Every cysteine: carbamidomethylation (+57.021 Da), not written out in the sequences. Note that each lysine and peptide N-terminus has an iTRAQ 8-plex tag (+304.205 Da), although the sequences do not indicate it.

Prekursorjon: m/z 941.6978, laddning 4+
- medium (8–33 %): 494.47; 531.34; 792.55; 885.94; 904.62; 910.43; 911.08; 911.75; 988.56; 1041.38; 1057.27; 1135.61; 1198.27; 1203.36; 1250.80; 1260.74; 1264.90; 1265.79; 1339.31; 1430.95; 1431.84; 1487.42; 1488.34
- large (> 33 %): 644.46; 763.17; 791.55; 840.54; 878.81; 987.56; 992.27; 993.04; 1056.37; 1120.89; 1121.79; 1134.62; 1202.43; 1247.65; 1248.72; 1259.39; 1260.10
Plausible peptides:
1) SFETAM[+15.9949]FINYEQVNMDDRFGQIM[+31.9898]IENLR, very low
2) SFETAM[+15.9949]FINYEQVNM[+31.9898]DDRFGQIMIENLR, very low
Neutral mass: 3762.762 Da
Marked peaks, taking the likeliest candidate:
531.34 y4
644.46 y5 +I
992.27 y16²⁺
1056.37 y17²⁺ +Q
1202.43 y19²⁺ +YE
1259.39 y20²⁺ +N
840.54 b5
987.56 b6 +M[+15.9949]
494.47 b6²⁺
1134.62 b7 +F
1247.65 b8 +I
1120.89 y18²⁺ or b16²⁺
988.56 b6 iso1
1135.61 b7 iso1
1248.72 b8 iso1

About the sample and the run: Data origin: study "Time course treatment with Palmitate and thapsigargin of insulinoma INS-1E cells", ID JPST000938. The sample under study is from Rattus rattus. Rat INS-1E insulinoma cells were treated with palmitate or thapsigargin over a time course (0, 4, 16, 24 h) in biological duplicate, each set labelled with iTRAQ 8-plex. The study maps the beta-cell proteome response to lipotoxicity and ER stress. Sample details: material: INS-1E insulinoma cells; strain: INS-1E. Proteins were digested with trypsin. How were the spectra acquired? On LTQ Orbitrap Velos, using CID. MS2 resolution: low (0.5 m/z tolerance).